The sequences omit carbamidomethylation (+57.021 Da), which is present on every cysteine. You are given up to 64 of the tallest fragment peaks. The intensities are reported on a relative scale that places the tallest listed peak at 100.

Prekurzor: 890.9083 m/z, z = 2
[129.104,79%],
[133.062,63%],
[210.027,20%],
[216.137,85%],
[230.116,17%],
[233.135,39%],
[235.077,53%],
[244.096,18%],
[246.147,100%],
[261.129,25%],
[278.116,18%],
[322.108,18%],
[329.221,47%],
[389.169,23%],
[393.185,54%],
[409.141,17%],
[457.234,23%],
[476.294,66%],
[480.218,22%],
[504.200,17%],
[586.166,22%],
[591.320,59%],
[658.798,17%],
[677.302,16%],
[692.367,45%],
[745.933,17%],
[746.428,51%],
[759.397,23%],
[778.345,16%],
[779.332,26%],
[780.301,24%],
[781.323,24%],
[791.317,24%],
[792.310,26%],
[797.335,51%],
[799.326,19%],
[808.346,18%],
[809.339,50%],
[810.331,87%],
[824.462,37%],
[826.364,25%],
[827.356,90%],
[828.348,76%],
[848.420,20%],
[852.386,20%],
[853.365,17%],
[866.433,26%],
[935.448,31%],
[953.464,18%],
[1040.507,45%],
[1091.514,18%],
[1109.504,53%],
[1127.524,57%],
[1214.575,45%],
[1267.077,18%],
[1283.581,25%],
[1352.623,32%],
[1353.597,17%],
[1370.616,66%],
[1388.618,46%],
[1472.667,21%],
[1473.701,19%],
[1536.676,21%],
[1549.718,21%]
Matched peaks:
mz,ion
133.062,y1
246.147,y2
393.185,y3
480.218,y4
828.348,y8
216.137,b2
329.221,b3
476.294,b4
591.320,b5
692.367,b6
866.433,b8
953.464,b9
1040.507,b10
1127.524,b11
1214.575,b12
1388.618,b14
810.331,y8-18
848.420,b8-18
935.448,b9-18
1283.581,b13-18
1370.616,b14-18
233.135,int(M[+15.9949]L-28)
235.077,int(SM[+15.9949])
261.129,int(M[+15.9949]L)
322.108,int(SSM[+15.9949])
409.141,int(SSSM[+15.9949])
Best match: SKIFDTSSSSSSSSM[+15.9949]LN
Estimated probability: 0.99
Modifications: oxidation on M15
Chemical formula: C71H117N19O32S
Monoisotopic mass: 1779.7833 Da
Explained intensity: 54%
Backbone bonds with an ion: 14 of 16
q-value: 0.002
Precursor neutral mass: 1779.802 Da
Peptide ends: one end was not made by the enzyme
Residues the ladder does not order: S1-K2

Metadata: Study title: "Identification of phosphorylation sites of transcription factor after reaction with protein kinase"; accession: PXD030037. The sample originates from Malus domestica. Experimental condition: extract: in-gel chymotrypsin digest. Proteolysis: chymotrypsin. Acquisition instrument: Q Exactive.